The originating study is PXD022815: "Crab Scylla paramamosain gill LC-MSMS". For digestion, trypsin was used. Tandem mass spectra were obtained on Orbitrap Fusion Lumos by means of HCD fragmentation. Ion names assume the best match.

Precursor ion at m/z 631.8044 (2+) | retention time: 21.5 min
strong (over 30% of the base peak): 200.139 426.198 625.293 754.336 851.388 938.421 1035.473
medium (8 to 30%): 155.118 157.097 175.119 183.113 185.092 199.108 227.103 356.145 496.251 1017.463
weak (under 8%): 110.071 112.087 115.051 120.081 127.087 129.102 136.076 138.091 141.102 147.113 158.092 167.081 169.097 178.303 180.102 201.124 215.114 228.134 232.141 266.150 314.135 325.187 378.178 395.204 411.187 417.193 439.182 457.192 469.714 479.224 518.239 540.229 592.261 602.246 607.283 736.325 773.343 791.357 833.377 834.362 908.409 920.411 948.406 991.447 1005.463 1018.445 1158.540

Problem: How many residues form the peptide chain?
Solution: Its length is 11 residues.

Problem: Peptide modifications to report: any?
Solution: No.

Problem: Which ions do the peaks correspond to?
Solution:
ion	m/z
y1	175.119
y2	232.141
y3	395.204
y4	496.251
y5	625.293
y6	754.336
y7	851.388
y7++	426.198
y8	938.421
y8++	469.714
y9	1035.473
y9++	518.239
b2	228.134
b3	325.187
y1-NH3	158.092
y2-NH3	215.114
y3-NH3	378.178
y4-NH3	479.224
y5-H2O	607.283
y6-H2O	736.325
y7-H2O	833.377
y7-NH3	834.362
y7-H2O++	417.193
y8-H2O	920.411
y9-H2O	1017.463
y9-NH3	1018.445
a2	200.139
int. PS-CO	157.097
int. PS-H2O	167.081
int. PS	185.092
int. PE-CO	199.108
int. PE	227.103
int. SPE	314.135
int. PEE	356.145
int. PSPE	411.187
int. PEET	457.192
int. PSPEE	540.229
immonium R-NH3	112.087
immonium Y	136.076

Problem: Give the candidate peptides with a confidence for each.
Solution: NLPSPEETYGR (confidence 0.99)

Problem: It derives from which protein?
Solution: Rab GDP dissociation inhibitor (O3P69_000080, A0AAW0UXG0), residues 57 to 67.

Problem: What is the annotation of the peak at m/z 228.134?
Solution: The ion observed at m/z 228.134 is b2. It represents the first 2 residues (NL), charge 1+.